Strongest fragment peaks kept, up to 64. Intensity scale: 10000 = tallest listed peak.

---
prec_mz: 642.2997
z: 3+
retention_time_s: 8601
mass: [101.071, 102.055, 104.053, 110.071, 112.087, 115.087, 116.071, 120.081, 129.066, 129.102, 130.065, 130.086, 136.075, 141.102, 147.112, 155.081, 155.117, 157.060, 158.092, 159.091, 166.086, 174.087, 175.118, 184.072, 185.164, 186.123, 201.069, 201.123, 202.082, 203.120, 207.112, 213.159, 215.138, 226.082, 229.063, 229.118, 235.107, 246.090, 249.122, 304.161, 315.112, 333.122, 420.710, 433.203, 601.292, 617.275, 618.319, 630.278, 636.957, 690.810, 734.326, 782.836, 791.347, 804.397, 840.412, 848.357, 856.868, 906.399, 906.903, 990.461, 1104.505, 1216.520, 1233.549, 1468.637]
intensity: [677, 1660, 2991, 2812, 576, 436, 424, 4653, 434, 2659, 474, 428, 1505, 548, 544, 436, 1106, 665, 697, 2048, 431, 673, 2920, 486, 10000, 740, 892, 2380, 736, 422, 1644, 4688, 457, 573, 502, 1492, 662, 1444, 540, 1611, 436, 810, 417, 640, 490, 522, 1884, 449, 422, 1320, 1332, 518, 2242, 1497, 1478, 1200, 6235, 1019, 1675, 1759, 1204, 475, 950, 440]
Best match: IVMNSFENGEWGKEER, probability 0.99
Mods: none
Elemental formula: C83H125N23O28S
Calculated mass: 1923.8785 Da
Matched intensity: 73%
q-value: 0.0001
Species: Brugia malayi
Measured neutral mass: 1923.877 Da
Order not fixed by the main ion series: G9-E10, G12-K13
Peak assignments: 175.118 (y1), 304.161 (y2), 433.203 (y3), 618.319 (y5), 804.397 (y6), 990.461 (y8), 1104.505 (y9), 1233.549 (y10), 617.275 (y10++), 690.810 (y11++), 734.326 (y12++), 791.347 (y13++), 856.868 (y14++), 906.399 (y15++), 213.159 (b2), 158.092 (y1-NH3), 601.292 (y5-NH3), 1216.520 (y10-NH3), 782.836 (y13-NH3++), 848.357 (y14-NH3++), 185.164 (a2), 174.087 (int(NS-CO)), 184.072 (int(NS-H2O)), 186.123 (int(GK)), 202.082 (int(NS)), 207.112 (int(SF-CO)), 235.107 (int(SF)), 246.090 (int(MN)), 315.112 (int(MNS-H2O)), 333.122 (int(MNS)), 102.055 (E immonium), 104.053 (M immonium), 112.087 (R-NH3 immonium), 120.081 (F immonium), 159.091 (W immonium), 906.903 (y15++ 13C)

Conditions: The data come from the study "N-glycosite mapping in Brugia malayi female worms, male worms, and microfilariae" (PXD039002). Sampled organism(s): Brugia malayi. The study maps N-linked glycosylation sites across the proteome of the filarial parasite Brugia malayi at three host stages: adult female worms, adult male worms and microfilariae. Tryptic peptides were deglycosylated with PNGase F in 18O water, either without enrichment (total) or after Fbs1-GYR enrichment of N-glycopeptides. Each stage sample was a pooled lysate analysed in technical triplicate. The sample: material: whole worms; time: adult male; treatment: PNGase F deglycosylation in 18O water; extract: total tryptic peptides (no enrichment). Digestion was done with trypsin. Spectra from Q Exactive.